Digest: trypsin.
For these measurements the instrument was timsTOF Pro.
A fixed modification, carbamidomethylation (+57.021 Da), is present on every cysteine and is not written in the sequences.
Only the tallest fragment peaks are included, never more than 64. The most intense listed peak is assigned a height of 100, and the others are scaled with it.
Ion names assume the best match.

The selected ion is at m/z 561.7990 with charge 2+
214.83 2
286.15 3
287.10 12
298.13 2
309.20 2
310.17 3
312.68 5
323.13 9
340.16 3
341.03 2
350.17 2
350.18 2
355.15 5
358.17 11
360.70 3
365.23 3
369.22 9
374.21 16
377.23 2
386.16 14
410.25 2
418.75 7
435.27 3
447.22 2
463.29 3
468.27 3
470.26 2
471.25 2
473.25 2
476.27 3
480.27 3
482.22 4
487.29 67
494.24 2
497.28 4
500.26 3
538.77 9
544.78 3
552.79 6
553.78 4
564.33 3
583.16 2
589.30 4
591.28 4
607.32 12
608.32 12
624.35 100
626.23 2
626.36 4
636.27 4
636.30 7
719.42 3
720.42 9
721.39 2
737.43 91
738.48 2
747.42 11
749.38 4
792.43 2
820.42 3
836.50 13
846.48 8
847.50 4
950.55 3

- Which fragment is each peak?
  y3 +AQR	374.21
y4 +L	487.29
y5 +H	624.35
y5^2	312.68
y6 +L	737.43
y6^2	369.22
y7 +V	836.50
y7^2	418.75
y8 +N	950.55
b3 +GDN	287.10
b4 +V	386.16
b6 +LH	636.30
b7 +L	749.38
b8 +A	820.42
y5-NH3	607.32
y6-NH3	720.42
y6-NH3^2	360.70
b5-NH3	482.22
a4	358.17
a7	721.39
a8	792.43
precursor-H2O^2	552.79
int. VLHL	463.29

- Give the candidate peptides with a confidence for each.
  GDNVLHLAQR [99%]

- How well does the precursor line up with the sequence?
  The calculated value is m/z 561.8044, and the resulting error is -9.5 ppm.

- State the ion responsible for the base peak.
  m/z 624.35 represents y5, namely the last 5 residues (HLAQR), charge 1+.